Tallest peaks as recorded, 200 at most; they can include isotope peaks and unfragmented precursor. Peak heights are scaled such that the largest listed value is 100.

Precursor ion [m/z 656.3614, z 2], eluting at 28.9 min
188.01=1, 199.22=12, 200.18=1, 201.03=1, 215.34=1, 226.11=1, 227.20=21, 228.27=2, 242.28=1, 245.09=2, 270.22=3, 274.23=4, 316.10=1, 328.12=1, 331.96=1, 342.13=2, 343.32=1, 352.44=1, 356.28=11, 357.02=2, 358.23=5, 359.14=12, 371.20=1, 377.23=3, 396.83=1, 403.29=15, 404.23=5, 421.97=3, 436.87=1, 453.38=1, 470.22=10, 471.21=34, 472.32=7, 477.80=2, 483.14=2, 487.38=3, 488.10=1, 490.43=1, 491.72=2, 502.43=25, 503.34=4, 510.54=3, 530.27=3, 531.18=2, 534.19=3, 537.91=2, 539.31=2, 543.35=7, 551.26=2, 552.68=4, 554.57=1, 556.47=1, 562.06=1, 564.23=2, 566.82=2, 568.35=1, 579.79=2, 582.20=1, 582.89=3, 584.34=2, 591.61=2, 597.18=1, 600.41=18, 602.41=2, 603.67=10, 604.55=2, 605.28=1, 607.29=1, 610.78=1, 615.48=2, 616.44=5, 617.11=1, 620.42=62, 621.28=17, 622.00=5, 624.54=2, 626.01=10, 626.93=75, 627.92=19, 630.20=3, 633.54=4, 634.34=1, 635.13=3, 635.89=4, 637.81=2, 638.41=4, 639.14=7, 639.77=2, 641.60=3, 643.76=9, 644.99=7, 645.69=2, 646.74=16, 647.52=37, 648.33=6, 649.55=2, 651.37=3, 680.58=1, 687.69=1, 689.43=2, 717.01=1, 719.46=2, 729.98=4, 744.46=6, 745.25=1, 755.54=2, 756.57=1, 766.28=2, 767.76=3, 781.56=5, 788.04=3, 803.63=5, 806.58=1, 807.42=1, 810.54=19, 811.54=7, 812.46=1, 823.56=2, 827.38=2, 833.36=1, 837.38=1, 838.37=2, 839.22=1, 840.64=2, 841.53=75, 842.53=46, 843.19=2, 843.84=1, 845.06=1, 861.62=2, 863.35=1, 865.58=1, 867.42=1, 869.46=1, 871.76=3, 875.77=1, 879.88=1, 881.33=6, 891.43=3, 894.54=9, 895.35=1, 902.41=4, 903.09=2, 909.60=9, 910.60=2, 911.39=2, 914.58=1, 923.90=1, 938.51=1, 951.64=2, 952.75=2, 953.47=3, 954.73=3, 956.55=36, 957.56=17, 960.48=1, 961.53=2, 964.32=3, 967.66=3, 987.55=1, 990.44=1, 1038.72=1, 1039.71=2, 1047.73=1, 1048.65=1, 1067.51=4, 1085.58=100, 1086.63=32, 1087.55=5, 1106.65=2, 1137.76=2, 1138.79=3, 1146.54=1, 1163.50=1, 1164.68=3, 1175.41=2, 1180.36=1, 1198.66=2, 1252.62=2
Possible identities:
  ILEDPEIVEVR (high, 99%)
Molecular formula: C58H98N14O20 | Monoisotopic mass: 1310.7082 Da | Mass error: +0.0 ppm | Backbone bonds with an ion: 8 of 10 | Species: Eubacterium limosum | Precursor neutral mass: 1310.708 Da | Residues the ladder does not order: V10-R11
Peak identities:
mz,ion
199.22,a2
227.20,b2
274.23,y2
356.28,b3
403.29,y3
404.23,y3 isotope
471.21,b4
472.32,b4 isotope
502.43,y4
503.34,y4 isotope
543.35,y9++
615.48,y5
647.52,precursor-H2O++
744.46,y6
810.54,b7
811.54,b7 isotope
823.56,y7-H2O
841.53,y7
842.53,y7 isotope
909.60,b8
910.60,b8 isotope
956.55,y8
957.56,y8 isotope
1067.51,y9-H2O
1085.58,y9
1086.63,y9 isotope

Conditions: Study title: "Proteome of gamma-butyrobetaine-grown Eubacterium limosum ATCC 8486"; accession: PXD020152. In terms of species, the sample is from Eubacterium limosum. The sample: strain: ATCC 8486; genome: CP019962.1; material: cells; treatment: gamma-butyrobetaine as growth substrate; dose: 50 mM; medium: defined anaerobic low salt medium. The peptides come from proteins digested with trypsin. MS used: Orbitrap Fusion. Expect fragment mass errors of up to 0.5 m/z.